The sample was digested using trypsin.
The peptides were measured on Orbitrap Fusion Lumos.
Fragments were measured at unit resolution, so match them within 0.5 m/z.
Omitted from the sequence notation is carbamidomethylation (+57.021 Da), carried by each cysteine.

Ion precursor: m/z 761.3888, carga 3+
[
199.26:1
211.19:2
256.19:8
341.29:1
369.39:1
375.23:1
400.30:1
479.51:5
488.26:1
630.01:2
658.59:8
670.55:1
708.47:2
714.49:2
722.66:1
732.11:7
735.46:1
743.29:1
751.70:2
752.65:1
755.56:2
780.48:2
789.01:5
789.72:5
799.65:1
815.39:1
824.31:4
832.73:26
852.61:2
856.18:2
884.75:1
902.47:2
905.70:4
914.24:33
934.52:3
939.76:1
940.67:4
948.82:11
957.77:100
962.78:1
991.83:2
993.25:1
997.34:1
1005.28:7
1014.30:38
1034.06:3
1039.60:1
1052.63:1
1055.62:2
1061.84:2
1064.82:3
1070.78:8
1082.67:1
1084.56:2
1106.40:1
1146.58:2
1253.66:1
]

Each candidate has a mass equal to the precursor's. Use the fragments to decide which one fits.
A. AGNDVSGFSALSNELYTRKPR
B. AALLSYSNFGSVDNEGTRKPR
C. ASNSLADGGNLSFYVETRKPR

AALLSYSNFGSVDNEGTRKPR (B).

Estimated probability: 99%
Annotation:
ion	m/z
y8++	479.51
y12++	658.59
y14++	789.01
y15++	832.73
y16++	914.24
y18++	1014.30
y19++	1070.78
b3	256.19
y17-H2O++ or y17-NH3++	948.82
y17++ or y8	957.77